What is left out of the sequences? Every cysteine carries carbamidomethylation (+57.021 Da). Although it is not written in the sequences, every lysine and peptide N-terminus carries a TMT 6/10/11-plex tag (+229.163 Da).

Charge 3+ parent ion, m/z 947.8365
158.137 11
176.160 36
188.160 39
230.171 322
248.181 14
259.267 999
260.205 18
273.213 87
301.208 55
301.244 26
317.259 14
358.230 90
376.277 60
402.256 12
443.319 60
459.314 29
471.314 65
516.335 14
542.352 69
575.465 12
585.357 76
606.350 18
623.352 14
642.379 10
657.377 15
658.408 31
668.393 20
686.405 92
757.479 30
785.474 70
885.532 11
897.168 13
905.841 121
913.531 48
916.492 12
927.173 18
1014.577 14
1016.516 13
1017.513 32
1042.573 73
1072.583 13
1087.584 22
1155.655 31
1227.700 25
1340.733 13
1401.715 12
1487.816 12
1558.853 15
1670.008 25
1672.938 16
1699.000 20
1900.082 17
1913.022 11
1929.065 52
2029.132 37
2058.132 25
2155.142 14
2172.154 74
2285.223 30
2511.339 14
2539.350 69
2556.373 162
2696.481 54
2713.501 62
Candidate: AGINTVQELANKTEEDM[Oxidation]M[Oxidation]K (0.99)
Modifications: oxidation on M17 and oxidation on M18
Calculated mass: 2840.4868 Da
Matched intensity: 39%
Bond coverage: 12 of 18
Protein match: DNA-directed RNA polymerase subunit alpha (rpoA, P20429)
Measured neutral mass: 2840.488 Da
Order taken from the database: A10-N11, K12-D16
Peak annotations: 376.277 [y1] | 301.208 [b1] | 358.230 [b2] | 471.314 [b3] | 585.357 [b4] | 686.405 [b5] | 785.474 [b6] | 913.531 [b7] | 1042.573 [b8] | 1155.655 [b9] | 1340.733 [b11] | 2172.154 [b16] | 459.314 [y2-CH4SO] | 606.350 [y3-CH4SO] | 668.393 [b5-H2O] | 2155.142 [b16-NH3] | 273.213 [a1] | 443.319 [a3] | 658.408 [a5] | 757.479 [a6] | 885.532 [a7] | 1014.577 [a8] | 230.171 [whole tag]

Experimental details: The biological material was derived from Bacillus subtilis PY79. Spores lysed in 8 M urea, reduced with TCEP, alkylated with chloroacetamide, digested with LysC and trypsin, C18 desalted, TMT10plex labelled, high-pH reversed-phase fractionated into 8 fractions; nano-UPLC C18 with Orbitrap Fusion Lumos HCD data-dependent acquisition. Sample conditions: strain: PY79; material: mature spores; extract: high pH reversed-phase peptide fraction; fraction: 4. Enzyme: trypsin.